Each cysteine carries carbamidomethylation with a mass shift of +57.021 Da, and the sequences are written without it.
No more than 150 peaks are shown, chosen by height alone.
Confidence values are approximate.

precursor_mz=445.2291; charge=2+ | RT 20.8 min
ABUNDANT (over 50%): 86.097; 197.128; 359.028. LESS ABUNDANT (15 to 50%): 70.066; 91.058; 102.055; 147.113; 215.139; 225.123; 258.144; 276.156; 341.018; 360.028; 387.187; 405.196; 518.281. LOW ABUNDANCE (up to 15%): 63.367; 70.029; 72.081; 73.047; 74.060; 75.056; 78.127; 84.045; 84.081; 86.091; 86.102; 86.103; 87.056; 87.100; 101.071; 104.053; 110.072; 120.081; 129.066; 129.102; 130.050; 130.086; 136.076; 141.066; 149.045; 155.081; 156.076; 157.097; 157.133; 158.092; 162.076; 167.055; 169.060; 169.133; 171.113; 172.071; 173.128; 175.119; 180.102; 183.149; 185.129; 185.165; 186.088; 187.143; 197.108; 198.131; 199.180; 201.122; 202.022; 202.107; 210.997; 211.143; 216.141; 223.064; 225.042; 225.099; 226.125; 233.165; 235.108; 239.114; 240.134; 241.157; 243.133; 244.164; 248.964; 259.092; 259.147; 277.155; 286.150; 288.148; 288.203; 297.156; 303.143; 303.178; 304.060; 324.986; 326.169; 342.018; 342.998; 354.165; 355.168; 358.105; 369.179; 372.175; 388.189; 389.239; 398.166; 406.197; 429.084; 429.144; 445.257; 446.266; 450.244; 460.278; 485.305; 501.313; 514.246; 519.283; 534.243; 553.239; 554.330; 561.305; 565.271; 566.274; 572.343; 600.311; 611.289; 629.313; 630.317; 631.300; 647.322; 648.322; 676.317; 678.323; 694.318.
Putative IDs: {"ELEIEEK": 0.80, "LEELEEK": 0.15}
Measured neutral mass: 888.444 Da
Peak labels (best match):
immonium E-18 84.045
immonium K-17 84.081
immonium L/I 86.097
a1 102.055
y1-18 129.102
y1-17 130.086
y1 147.113
a2 215.139
a2 iso1 216.141
b2-18 225.123
b2-18 iso1 226.125
b2 243.133
y2-18 258.144
y2-18 iso1 259.147
y2 276.156
b3-18 354.165
b3-18 iso1 355.168
b3 372.175
y3-18 387.187
y3-18 iso1 388.189
y3 405.196
y3 iso1 406.197
y4 518.281
y4 iso1 519.283
y5-18 629.313
y5-18 iso1 630.317
y5 647.322
y5 iso1 648.322

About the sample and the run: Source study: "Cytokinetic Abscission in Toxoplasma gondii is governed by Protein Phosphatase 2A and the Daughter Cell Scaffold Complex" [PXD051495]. The sample originates from Toxoplasma gondii. The digesting enzyme was trypsin. The peptides were measured on Q Exactive HF.